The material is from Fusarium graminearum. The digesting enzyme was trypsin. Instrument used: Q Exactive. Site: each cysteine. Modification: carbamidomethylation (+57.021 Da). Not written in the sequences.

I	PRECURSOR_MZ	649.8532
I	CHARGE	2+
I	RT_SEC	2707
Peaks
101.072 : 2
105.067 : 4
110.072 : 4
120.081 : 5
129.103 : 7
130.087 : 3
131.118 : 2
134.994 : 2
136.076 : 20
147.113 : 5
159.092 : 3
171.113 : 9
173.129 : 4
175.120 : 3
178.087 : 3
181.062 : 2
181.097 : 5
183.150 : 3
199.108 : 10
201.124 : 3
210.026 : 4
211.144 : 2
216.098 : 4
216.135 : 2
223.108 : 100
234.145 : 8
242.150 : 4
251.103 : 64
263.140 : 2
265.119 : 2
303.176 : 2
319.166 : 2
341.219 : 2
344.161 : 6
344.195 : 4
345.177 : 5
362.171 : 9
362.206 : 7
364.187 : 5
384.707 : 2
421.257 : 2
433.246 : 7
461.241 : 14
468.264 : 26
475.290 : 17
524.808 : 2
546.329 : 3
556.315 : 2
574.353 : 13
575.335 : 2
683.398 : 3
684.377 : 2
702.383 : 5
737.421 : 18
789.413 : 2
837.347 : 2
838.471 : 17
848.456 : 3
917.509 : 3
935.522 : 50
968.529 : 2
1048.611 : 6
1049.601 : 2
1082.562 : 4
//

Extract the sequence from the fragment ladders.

The neutral mass calculated from the precursor m/z 649.8532 and charge 2+ is 1297.692 Da.

Reading from the C-terminal end, the y series starts at water plus a proton (19.018):
y1 147.113: +128.095 = K
y2 234.145: +87.032 = S
y3 362.206: +128.061 = Q
y4 475.290: +113.084 = L/I
y5 574.353: +99.063 = V
y6 737.421: +163.068 = Y
y7 838.471: +101.050 = T
y8 935.522: +97.051 = P
y9 1048.611: +113.089 = L/I
Interval from the last y ion to the full peptide (MH+): 250.09 = a gap, perhaps S + Y

The b series is read from the N-terminus and starts from a proton (1.007):
b2 251.103: +250.096 = a gap, perhaps S + Y
b3 364.187: +113.084 = L/I
b4 461.241: +97.054 = P

What the steps support is [gap 250.096]LPTYVLQSK; they leave the rest open. Leu and Ile weigh the same, so both are written L.

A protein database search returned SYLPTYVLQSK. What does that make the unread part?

SY weighs 250.095, for the gap of 250.096.
Calculated mass 1297.692 Da; observed 1297.692 Da.

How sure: 99%
Identified fragments:
101.072 imm(Q)
129.103 y(1)-H2O
130.087 y(1)-NH3
136.076 imm(Y)
147.113 y(1)
171.113 internal-PT-CO
181.097 internal-PT-H2O
183.150 internal-LP-CO
199.108 internal-PT
211.144 internal-LP
216.098 internal-QS
216.135 y(2)-H2O
223.108 a(2)
234.145 y(2)
242.150 internal-LQ
251.103 b(2)
263.140 internal-YV
265.119 internal-TY
341.219 internal-VLQ
344.161 internal-PTY-H2O
344.195 y(3)-H2O
345.177 y(3)-NH3
362.171 internal-PTY
362.206 y(3)
364.187 b(3)
433.246 a(4)
461.241 b(4)
468.264 y(8)++
475.290 y(4)
524.808 y(9)++
574.353 y(5)
702.383 internal-PTYVLQ
737.421 y(6)
838.471 y(7)
917.509 y(8)-H2O
935.522 y(8)
1048.611 y(9)